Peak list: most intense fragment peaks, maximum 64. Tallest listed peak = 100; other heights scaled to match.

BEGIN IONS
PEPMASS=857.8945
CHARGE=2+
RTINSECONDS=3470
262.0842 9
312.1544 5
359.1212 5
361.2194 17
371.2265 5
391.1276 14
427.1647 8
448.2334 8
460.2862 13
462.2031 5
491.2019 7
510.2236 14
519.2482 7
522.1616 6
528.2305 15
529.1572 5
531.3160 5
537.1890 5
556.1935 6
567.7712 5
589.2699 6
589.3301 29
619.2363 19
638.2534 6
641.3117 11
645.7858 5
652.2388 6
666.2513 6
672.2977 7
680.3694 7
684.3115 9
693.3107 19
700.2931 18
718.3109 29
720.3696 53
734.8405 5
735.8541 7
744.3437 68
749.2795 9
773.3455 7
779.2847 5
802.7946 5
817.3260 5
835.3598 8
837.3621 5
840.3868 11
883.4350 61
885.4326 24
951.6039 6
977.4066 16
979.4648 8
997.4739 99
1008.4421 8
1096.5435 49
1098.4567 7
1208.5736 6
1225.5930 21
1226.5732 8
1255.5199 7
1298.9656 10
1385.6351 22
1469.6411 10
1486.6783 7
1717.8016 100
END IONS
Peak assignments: y3 at 361.22 | y4 at 460.29 | y5 at 589.33 | y6 at 720.37 | y7 at 883.44 | y8 at 997.47 | y9 at 1096.54 | y10 at 1225.59 | y11 at 1385.64 | y11^2 at 693.31 | y12 at 1486.68 | b5 at 619.24 | b6 at 718.31 | b10 at 1255.52 | y8-H2O at 979.46 | y10-NH3 at 1208.57 | y11-H2O^2 at 684.31 | y12-NH3 at 1469.64 | y12-H2O^2 at 734.84 | b3-H2O at 312.15 | b6-H2O at 700.29 | b8-H2O at 977.41 | int(TC(cam)) at 262.08 | int(TC(cam)E) at 391.13
Top candidate: EVTC(cam)EVNYMEVSVR (99%)
Molecular formula: C71H115N19O26S2 | Theoretical neutral mass: 1713.7702 Da | Error: +2.5 ppm | Matched intensity: 55% | Order not shown by the fragments: E1-V2, S12-R14

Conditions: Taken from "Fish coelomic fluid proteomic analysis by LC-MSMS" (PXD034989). The digesting enzyme was trypsin. Measurements were performed with timsTOF Pro as the instrument.